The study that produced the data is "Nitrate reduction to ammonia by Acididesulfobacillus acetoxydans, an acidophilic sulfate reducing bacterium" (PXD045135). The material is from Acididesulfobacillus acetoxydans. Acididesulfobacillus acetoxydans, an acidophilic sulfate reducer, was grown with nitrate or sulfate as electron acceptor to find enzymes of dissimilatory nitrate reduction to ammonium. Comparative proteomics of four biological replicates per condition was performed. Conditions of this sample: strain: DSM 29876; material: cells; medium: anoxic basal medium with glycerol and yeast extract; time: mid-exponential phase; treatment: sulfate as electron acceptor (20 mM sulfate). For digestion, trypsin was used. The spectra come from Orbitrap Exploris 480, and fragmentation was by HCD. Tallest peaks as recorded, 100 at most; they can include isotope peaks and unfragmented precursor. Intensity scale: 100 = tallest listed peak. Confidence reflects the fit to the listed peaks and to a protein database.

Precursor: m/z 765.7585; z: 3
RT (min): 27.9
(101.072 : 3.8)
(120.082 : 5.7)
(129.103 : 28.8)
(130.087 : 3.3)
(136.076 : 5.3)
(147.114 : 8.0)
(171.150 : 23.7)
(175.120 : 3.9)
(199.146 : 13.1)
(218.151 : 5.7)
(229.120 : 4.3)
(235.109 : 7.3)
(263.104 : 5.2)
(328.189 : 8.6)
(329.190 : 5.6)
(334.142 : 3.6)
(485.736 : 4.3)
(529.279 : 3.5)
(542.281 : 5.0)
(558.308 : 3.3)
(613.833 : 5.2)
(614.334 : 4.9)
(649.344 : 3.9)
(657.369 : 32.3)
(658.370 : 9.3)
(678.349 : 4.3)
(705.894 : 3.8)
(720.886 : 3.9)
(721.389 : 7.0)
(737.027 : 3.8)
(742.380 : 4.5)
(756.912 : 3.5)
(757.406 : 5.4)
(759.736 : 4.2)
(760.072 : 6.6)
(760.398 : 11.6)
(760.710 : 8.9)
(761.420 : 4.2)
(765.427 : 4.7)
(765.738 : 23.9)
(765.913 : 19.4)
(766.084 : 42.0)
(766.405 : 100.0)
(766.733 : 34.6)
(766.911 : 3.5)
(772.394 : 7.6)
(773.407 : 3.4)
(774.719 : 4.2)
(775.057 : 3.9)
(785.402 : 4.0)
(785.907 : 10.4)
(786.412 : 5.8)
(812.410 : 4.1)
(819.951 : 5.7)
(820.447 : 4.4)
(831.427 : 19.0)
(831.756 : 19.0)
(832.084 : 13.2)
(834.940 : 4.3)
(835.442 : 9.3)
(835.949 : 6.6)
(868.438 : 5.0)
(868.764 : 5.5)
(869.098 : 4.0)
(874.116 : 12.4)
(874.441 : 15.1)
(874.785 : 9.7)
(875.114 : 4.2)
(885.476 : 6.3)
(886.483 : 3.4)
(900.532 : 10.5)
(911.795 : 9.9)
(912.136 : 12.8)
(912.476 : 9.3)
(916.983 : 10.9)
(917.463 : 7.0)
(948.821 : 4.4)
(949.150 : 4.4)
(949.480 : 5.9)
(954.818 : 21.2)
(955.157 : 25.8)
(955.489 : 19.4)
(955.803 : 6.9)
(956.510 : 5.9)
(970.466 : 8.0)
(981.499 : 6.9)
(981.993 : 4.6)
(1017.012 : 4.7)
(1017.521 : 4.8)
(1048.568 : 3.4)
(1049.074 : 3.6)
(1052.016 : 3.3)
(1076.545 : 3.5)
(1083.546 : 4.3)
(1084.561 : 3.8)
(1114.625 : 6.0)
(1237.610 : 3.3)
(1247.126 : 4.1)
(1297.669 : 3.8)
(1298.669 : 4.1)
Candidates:
1) KALDWQKQIDLAIDPGRAEK 0.99
Mass error: +6.7 ppm; Explained intensity: 18%; Bonds covered: 8 of 19; Protein match: Phosphomethylpyrimidine synthase (DEACI_0774, A0A8S0WLQ3); Location: 377-396; Measured neutral mass: 2294.254 Da; Residues the ladder does not order: K1-A2, L3-Q6, K7-D10, P15-E19
Peak labels: 657.369 [y6] | 129.103 [y1-H2O] | 658.370 [y6 isotope] | 147.114 [y1] | 772.394 [y7] | 981.499 [b8-NH3] | 760.072 [prec-NH3^3] | 885.476 [y8] | 956.510 [y9] | 819.951 [b14^2] | 613.833 [b10^2] | 868.438 [y8-NH3] | 614.334 [b10^2 isotope] | 742.380 [b6] | 820.447 [b14^2 isotope] | 759.736 [prec-H2O^3] | 101.072 [immonium Q] | 705.894 [b12^2] | 1049.074 [y18^2 isotope] | 886.483 [y8 isotope] | 1048.568 [y18^2] | 130.087 [y1-NH3]